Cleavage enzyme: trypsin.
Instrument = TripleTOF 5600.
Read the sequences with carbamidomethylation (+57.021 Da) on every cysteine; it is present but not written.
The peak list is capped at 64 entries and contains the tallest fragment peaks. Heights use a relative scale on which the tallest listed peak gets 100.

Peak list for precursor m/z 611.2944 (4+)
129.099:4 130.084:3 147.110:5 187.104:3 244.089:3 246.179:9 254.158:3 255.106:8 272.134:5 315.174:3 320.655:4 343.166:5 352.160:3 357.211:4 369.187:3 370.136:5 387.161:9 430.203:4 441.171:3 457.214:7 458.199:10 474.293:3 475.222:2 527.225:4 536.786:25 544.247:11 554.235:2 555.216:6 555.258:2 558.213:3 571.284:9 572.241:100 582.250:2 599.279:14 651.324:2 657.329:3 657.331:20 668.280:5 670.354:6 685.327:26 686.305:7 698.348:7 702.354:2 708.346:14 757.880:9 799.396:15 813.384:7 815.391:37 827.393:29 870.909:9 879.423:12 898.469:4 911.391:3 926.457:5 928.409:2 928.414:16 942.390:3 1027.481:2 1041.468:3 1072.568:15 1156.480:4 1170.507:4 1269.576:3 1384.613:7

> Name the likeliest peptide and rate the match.
DRDANIQDVNNDPRDTEVEVK, high, 99%

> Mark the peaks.
ion	m/z
b5	572.24
y14²⁺	815.39
b6	685.33
y9²⁺	536.79
a6	657.33
b8	928.41
y9	1072.57
internal PRDTE	599.28
y12²⁺	708.35
y15²⁺	879.42
a5	544.25
b4	458.20
y13²⁺	757.88
y2	246.18
b3	387.16
y15-NH3²⁺	870.91
b2-NH3	255.11
b7	813.38
internal PRDTEV	698.35
internal RDAN	457.21
b5-NH3	555.22
b2	272.13
b6²⁺	343.17
b3-NH3	370.14
a4	430.20
y3-H2O	357.21
y1-NH3	130.08
b8-NH3	911.39
b4-NH3	441.17
y4	474.29
internal DPR	369.19
b5-H2O	554.24
b9	1027.48
y11²⁺	651.32

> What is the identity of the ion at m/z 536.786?
The ion y9²⁺ accounts for m/z 536.786: the last 9 residues (PRDTEVEVK), charge 2+.

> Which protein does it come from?
Enhancer of mRNA-decapping protein 4 (VCS, Q9LTT8), residues 771 to 791 (other genes whose proteins hold it: 3).

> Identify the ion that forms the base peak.
At m/z 572.241 the ion is b5, which denotes the first 5 residues (DRDAN), charge 1+.